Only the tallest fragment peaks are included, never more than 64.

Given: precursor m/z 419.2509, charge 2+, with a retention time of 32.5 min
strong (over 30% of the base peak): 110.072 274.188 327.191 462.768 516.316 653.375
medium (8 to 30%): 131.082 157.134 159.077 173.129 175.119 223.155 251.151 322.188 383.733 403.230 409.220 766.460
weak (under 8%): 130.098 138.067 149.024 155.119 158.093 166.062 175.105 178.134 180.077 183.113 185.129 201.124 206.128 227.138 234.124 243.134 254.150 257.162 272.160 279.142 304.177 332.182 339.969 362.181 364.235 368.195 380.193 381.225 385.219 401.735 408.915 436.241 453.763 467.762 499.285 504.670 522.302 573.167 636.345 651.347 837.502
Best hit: ALHLEVR (high)
Mods: none
Chemical formula: C37H64N12O10
Calculated monoisotopic mass: 836.4868 Da
Protein match: Protein kinase C and casein kinase substrate in neurons protein 3 (PACSIN3, Q9UKS6)
Position in protein: 93-99
Protein's organism: Homo sapiens
Fragment annotation:
| m/z | ion |
|---|---|
| 175.119 | y1 |
| 274.188 | y2 |
| 403.230 | y3 |
| 516.316 | y4 |
| 653.375 | y5 |
| 327.191 | y5++ |
| 766.460 | y6 |
| 383.733 | y6++ |
| 185.129 | b2 |
| 322.188 | b3 |
| 158.093 | y1-NH3 |
| 257.162 | y2-NH3 |
| 385.219 | y3-H2O |
| 499.285 | y4-NH3 |
| 636.345 | y5-NH3 |
| 304.177 | b3-H2O |
| 157.134 | a2 |
| 223.155 | int(LH-CO) |
| 243.134 | int(LE) |
| 251.151 | int(LH) |
| 362.181 | int(HLE-H2O) |
| 364.235 | int(LHL) |
| 380.193 | int(HLE) |
| 110.072 | Imm-H |

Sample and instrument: Species sampled: Homo sapiens. These are HCD spectra.